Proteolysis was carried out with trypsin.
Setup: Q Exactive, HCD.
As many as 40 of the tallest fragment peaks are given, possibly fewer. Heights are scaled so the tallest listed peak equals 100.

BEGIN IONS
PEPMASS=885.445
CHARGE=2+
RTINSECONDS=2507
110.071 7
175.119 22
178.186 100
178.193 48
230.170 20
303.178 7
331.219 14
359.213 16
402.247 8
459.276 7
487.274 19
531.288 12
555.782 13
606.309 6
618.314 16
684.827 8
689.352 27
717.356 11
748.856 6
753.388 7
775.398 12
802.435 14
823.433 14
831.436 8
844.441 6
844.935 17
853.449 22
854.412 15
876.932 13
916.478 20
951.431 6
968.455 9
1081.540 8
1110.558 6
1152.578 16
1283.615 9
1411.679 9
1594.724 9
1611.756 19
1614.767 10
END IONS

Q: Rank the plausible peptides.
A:
  (tmt)-EQMALNHGEEQVR | 99%

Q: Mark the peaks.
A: 110.071 imm(H), 175.119 y1+, 230.170 whole tag, 331.219 a1+, 359.213 b1+, 402.247 y3+, 459.276 a2+, 487.274 b2+, 531.288 y4+, 555.782 b8++, 618.314 b3+, 684.827 b10++, 689.352 b4+, 717.356 y6+, 748.856 b11++, 802.435 b5+, 854.412 y7+, 876.932 precursor-NH3++, 916.478 b6+, 951.431 y8-NH3+, 968.455 y8+, 1081.540 y9+, 1110.558 b8+, 1152.578 y10+, 1283.615 y11+, 1411.679 y12+

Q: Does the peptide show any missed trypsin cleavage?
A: Missed cleavages: none.

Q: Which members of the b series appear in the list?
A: b1, b2, b3, b4, b5, b6, b8, b10 and b11.

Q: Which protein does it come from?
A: Bisphosphoglycerate mutase (BPGM, P07738), residues 101 to 113.

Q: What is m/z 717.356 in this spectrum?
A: m/z 717.356 corresponds to y6+, i.e. the last 6 residues (GEEQVR), charge 1+.